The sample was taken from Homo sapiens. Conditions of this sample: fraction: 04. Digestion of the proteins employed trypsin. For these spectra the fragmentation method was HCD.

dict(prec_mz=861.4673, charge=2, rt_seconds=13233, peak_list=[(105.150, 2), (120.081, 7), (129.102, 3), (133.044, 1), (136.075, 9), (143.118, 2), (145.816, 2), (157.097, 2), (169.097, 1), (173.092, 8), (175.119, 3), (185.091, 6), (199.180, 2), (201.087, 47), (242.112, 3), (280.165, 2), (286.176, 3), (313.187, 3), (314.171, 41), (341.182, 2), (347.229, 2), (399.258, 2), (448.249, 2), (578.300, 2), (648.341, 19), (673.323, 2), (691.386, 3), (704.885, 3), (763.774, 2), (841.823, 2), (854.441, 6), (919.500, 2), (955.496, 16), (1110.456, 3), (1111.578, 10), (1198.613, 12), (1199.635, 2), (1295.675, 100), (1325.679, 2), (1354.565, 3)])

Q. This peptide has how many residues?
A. 15 residues.

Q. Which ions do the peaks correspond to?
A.
y1 175.119
y4 578.300
y5 691.386
y6 854.441
y7 955.496
y9 1111.578
y10 1198.613
y11 1295.675
y11++ 648.341
y12++ 704.885
b2 201.087
b3 314.171
a2 173.092
a3 286.176
GV-CO internal 129.102
GV internal 157.097
PS internal 185.091
PSG internal 242.112
PSGV internal 341.182
immonium F 120.081
immonium Y 136.075

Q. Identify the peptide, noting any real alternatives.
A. AELLPSGVTYLQFQR 99%